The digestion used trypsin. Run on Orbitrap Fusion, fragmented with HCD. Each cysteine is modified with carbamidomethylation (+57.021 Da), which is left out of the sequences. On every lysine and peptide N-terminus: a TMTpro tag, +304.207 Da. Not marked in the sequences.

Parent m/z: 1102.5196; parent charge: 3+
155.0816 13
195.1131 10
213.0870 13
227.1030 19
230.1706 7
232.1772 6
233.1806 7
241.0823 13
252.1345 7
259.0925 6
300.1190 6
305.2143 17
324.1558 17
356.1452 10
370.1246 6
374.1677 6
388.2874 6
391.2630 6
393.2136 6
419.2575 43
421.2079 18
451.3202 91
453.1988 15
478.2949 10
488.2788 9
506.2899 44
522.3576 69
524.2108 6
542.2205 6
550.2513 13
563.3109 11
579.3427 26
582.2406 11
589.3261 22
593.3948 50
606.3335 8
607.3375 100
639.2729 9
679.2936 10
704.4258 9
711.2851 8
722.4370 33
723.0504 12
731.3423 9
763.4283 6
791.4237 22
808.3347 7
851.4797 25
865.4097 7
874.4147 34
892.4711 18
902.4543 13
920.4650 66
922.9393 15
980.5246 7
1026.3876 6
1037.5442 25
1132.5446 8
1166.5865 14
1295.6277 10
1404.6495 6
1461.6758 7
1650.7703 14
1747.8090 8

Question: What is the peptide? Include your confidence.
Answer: {"NSTPSEPDSGQGPPPEEEEGEEEAAK": "very high"}

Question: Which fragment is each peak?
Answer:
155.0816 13 int GP
195.1131 10 int PP
213.0870 13 int PD
227.1030 19 int EP
230.1706 7 unassigned
232.1772 6 unassigned
233.1806 7 unassigned
241.0823 13 int EE-H2O
252.1345 7 int GPP
259.0925 6 int EE
300.1190 6 int PDS
305.2143 17 whole tag
324.1558 17 int PPE
356.1452 10 int PEE
370.1246 6 unassigned
374.1677 6 unassigned
388.2874 6 unassigned
391.2630 6 a1
393.2136 6 unassigned
419.2575 43 b1
421.2079 18 int PPPE
451.3202 91 y1
453.1988 15 int PPEE
478.2949 10 a2
488.2788 9 b2-H2O
506.2899 44 b2
522.3576 69 y2
524.2108 6 unassigned
542.2205 6 int PDSGQG
550.2513 13 int PPPEE
563.3109 11 unassigned
579.3427 26 a3
582.2406 11 int PPEEE
589.3261 22 b3-H2O
593.3948 50 y3
606.3335 8 unassigned
607.3375 100 b3
639.2729 9 unassigned
679.2936 10 int PPPEEE
704.4258 9 y4-H2O
711.2851 8 int PPEEEE
722.4370 33 y4
723.0504 12 unassigned
731.3423 9 unassigned
763.4283 6 a5
791.4237 22 b5
808.3347 7 unassigned
851.4797 25 y5
865.4097 7 y13-H2O++
874.4147 34 y13++
892.4711 18 a6
902.4543 13 b6-H2O
920.4650 66 b6
922.9393 15 y14++
980.5246 7 y6
1026.3876 6 unassigned
1037.5442 25 y7
1132.5446 8 b8
1166.5865 14 y8
1295.6277 10 y9
1404.6495 6 b11
1461.6758 7 b12
1650.7703 14 y12
1747.8090 8 y13

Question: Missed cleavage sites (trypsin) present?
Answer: The peptide contains none.

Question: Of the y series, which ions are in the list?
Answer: y1, y2, y3, y4, y5, y6, y7, y8, y9, y12, y13 and y14.

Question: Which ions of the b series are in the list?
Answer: b1, b2, b3, b5, b6, b8, b11 and b12.